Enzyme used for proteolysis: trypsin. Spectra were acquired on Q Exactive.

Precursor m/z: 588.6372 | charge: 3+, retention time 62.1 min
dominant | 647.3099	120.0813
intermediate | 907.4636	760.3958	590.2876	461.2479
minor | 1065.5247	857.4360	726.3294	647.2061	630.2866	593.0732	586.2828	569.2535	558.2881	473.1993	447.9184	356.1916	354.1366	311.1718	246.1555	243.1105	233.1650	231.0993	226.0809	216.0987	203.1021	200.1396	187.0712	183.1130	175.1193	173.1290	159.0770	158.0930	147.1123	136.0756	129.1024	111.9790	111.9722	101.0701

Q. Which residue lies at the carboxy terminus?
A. Arginine (R)

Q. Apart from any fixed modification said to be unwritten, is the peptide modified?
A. Nope.

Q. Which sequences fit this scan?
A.
* TEQNILSAFIGESQAR (almost certain, 99%)

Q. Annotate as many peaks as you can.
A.
101.0701: immonium Q
120.0813: immonium F
158.0930: y1-NH3
159.0770: SA internal
175.1193: y1
187.0712: GE internal
203.1021: a2
216.0987: SQ internal
231.0993: b2
243.1105: QN internal
246.1555: y2
356.1916: QNI internal
461.2479: y4
473.1993: b4
558.2881: a5
569.2535: b5-NH3
586.2828: b5
590.2876: y5
630.2866: y6-NH3
647.3099: y6
760.3958: y7
857.4360: b8
907.4636: y8
1065.5247: y10